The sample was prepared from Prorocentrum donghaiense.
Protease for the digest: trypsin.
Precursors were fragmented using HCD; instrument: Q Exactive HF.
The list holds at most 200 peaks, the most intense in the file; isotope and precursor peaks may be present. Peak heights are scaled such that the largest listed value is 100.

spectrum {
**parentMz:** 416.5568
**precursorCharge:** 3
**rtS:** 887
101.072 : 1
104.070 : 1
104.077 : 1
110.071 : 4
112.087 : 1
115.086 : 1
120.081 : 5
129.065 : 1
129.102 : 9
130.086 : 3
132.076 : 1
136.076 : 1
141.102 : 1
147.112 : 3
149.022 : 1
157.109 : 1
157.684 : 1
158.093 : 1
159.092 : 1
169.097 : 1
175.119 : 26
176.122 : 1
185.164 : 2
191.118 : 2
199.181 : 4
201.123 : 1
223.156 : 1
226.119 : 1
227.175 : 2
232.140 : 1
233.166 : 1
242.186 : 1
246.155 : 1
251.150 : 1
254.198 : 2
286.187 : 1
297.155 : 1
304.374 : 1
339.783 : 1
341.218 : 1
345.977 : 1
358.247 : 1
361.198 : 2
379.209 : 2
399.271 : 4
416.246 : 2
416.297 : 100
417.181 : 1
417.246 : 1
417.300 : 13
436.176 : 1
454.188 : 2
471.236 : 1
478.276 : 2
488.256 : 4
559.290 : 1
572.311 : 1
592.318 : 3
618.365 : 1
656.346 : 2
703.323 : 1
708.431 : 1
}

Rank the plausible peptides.
1. HIQVNPAQQGR: 99%

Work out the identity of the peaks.
175.119 y1 | 232.140 y2 | 488.256 y4 | 559.290 y5 | 656.346 y6 | 251.150 b2 | 379.209 b3 | 478.276 b4 | 592.318 b5 | 157.109 y1-H2O | 158.093 y1-NH3 | 361.198 b3-H2O | 223.156 a2 | 141.102 internal PA-CO | 169.097 internal PA | 297.155 internal PAQ | 341.218 internal IQV | 101.072 imm Q | 110.071 imm H | 112.087 imm R-NH3 | 176.122 y1 M+1

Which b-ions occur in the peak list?
b2, b3, b4 and b5.

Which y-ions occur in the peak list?
y1, y2, y4, y5 and y6.

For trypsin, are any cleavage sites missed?
None were missed.